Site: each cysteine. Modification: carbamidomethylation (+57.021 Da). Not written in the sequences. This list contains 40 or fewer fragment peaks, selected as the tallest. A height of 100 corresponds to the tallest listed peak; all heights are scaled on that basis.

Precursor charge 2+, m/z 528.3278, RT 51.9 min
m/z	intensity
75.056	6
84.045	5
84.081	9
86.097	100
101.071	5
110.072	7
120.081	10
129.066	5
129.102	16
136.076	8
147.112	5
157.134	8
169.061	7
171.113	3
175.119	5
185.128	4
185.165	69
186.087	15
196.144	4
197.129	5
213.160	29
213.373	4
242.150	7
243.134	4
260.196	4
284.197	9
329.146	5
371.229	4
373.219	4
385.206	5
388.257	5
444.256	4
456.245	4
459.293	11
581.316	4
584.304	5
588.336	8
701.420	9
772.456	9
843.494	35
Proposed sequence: IVAAIEAQLK
Match probability: 99%
PTMs: none | Calculated mass: 1054.6386 Da | Explained intensity: 79% | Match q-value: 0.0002 | Protein's organism: Dreissena polymorpha | Measured neutral mass: 1054.641 Da
Ion assignments:
imm L/I 86.097
a2 185.165
y8 843.494
b2 213.160
y1-H2O 129.102
y4 459.293
y6 701.420
imm K-NH3 84.081
y7 772.456
b3 284.197
y5 588.336
int(AI-CO) 157.134
int(QL) 242.150
int(AAIE) 385.206
imm E-H2O 84.045
y1 147.112
int(EAQ) 329.146
imm Q 101.071
y3 388.257
int(AI) 185.128
y2 260.196
y3-NH3 371.229
int(IE) 243.134
int(VA) 171.113

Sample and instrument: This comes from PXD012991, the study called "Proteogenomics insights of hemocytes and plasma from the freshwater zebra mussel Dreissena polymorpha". Source species: Dreissena polymorpha. The digest was prepared with trypsin. Acquired on Q Exactive.